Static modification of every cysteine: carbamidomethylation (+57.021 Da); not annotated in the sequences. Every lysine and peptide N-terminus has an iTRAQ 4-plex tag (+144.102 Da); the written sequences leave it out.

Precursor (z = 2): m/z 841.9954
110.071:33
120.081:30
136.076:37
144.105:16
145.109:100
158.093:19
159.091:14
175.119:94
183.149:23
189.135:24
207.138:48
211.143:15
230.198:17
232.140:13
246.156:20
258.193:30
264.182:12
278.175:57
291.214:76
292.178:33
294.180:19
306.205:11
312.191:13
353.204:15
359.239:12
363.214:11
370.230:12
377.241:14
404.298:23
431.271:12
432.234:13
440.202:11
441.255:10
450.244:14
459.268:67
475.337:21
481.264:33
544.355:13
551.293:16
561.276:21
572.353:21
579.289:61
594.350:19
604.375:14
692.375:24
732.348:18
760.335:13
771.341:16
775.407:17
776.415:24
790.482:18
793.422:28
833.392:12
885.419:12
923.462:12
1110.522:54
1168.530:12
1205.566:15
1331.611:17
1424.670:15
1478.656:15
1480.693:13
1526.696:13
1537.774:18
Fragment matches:
110.071  H immonium
145.109  intact tag
159.091  W immonium
291.214  y1+
353.204  b2+
404.298  y2+
475.337  y3+
481.264  b3+
594.350  b4+
604.375  y4+
790.482  y6+
Assignment: AHQLWLSVEALK
Match probability: 0.99
Competing matches: none in contention
PTMs: only the fixed ones
Chemical formula: C73[13C]6H127N19[15N]2O19
Calculated mass: 1681.9759 Da
Precursor error: +0.2 ppm
Intensity explained: 24%
Bonds covered: 8 of 11
Protein: MICOS complex subunit Mic60 (Immt, Q8CAQ8)
Observed mass: 1681.976 Da

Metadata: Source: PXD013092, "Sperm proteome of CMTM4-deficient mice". The sample was obtained from Mus musculus. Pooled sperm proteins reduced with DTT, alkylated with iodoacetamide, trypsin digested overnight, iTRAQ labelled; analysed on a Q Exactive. Experimental condition: material: sperm; itraq mix: Cmtm4 knockout and wild type. Protease: trypsin. Measurements were performed with Q Exactive as the instrument.